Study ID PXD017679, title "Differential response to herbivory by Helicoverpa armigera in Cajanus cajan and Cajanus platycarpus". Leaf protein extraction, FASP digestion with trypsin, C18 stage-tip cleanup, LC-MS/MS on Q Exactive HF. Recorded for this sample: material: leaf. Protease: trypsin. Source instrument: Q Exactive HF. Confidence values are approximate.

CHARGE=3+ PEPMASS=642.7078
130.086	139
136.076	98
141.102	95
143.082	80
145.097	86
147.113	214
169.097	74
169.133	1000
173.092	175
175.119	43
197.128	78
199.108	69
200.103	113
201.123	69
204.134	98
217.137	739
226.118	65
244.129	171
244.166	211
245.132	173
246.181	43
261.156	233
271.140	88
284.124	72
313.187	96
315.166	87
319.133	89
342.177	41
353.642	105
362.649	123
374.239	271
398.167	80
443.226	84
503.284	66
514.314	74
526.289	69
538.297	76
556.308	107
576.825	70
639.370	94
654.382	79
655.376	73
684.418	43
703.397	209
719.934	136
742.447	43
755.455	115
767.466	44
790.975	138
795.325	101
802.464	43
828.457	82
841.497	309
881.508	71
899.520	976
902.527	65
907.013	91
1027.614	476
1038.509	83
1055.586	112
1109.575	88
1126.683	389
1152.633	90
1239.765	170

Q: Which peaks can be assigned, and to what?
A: 147.113 (y1 +K); 204.134 (y2 +G); 261.156 (y3 +G); 374.239 (y4 +L); 503.284 (y5 +E); 703.397 (y7 +SL); 802.464 (y8 +V); 899.520 (y9 +P); 514.314 (y10++ +K); 1126.683 (y11 +V); 1239.765 (y12 +L); 684.418 (y13++ +Q); 719.934 (y14++ +A); 755.455 (y15++ +A); 790.975 (y16++ +A); 841.497 (y17++ +T); 907.013 (y18++ +M); 245.132 (b2 +IM); 130.086 (y1-NH3); 244.129 (y3-NH3); 217.137 (a2); 143.082 (int. AA); 145.097 (int. TA-CO); 169.133 (int. PV-CO); 173.092 (int. TA); 197.128 (int. PV); 200.103 (int. AQ); 201.123 (int. SL); 271.140 (int. AAQ); 313.187 (int. AQL); 315.166 (int. TAAA); 342.177 (int. AAAQ); 526.289 (int. PVSLE); 639.370 (int. PVSLEL)

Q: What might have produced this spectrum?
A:
1) IMTAAAQLVKPVSLELGGK	99%

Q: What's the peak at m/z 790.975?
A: m/z: 790.975 | Ion: y16++ | Description: the last 16 residues (AAAQLVKPVSLELGGK), charge 2+

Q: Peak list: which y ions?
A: y1, y2, y3, y4, y5, y7, y8, y9, y10, y11, y12, y13, y14, y15, y16, y17 and y18.

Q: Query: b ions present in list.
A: b2.

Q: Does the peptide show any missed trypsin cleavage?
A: No missed cleavages.